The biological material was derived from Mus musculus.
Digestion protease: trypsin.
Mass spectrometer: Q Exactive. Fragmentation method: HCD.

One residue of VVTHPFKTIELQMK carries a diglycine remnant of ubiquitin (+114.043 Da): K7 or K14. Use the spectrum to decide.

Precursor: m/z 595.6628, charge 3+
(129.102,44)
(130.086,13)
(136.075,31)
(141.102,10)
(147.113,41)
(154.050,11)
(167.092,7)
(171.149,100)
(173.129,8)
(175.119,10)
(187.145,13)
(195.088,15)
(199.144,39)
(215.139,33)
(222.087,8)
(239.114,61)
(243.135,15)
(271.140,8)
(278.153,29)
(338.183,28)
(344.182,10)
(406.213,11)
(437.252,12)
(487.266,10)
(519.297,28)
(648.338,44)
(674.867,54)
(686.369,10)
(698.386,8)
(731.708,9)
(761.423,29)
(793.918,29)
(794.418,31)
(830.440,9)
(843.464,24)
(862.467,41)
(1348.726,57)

Localization to K7 is in line with y1 at 147.113, y5 at 648.338 and y7 at 862.467; localization to K14 is not. So it is K7: VVTHPFK[GG]TIELQMK.

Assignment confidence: 99%
Fragment ions:
171.149  a2
239.114  int(TH)
1348.726  y10
674.867  y10++
648.338  y5
129.102  y1-H2O
147.113  y1
862.467  y7
199.144  b2
215.139  int(TI)
794.418  y12++ iso1
278.153  y2
793.918  y12++
761.423  y6
338.183  int(VTH)
519.297  y4
843.464  y13++
243.135  int(IE)
130.086  y1-NH3
187.145  int(TI-CO)
437.252  b4
406.213  y3
487.266  int(PFK[GG])
344.182  int(TIE)
830.440  int(PFK[GG]TIE)